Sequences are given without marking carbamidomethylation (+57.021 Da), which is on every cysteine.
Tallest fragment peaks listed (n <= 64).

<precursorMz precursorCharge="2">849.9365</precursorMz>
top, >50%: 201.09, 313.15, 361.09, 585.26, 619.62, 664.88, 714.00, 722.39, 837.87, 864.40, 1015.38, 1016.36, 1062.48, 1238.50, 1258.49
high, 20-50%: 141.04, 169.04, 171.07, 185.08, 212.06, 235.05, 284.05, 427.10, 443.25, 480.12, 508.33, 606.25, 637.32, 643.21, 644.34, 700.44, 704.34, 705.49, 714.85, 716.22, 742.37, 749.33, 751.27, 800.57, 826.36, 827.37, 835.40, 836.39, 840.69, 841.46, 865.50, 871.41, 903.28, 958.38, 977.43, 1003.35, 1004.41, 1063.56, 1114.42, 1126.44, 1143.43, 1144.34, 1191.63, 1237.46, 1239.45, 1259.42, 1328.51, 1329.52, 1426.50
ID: VAEAHENIIHGSGATGK(+8) [99%]
Molecular formula: C65[13C]6H115N21[15N]2O25 | Mass error: +0.5 ppm | Share of listed intensity explained: 39% | Cleavages seen: 13 of 16 | Protein: Quinone oxidoreductase (CRYZ, Q08257) | Protein's organism: Homo sapiens | Precursor neutral mass: 1697.858 Da
Matched peaks:
212.06,y2+
313.15,y3+
585.26,y7+
722.39,y8+
835.40,y9+
1062.48,y11+
1191.63,y12+
1328.51,y13+
664.88,y13++
700.44,y14++
800.57,y16++
171.07,b2+
508.33,b5+
637.32,b6+
751.27,b7+
864.40,b8+
977.43,b9+
1114.42,b10+
1258.49,b12+
704.34,y8-H2O+
840.69,precursor-H2O++
836.39,y9+ isotope
865.50,b8+ isotope
1063.56,y11+ isotope
1259.42,b12+ isotope

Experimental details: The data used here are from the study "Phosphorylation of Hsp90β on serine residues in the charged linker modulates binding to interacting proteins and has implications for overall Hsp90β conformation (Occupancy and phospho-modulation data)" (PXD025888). The origin of the sample is Homo sapiens. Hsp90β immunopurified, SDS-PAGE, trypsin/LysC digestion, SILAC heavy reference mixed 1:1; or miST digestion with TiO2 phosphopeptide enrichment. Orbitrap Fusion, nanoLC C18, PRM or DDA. Tandem mass spectra were obtained on Orbitrap Fusion. The fragment scans are low resolution (about ±0.5 m/z).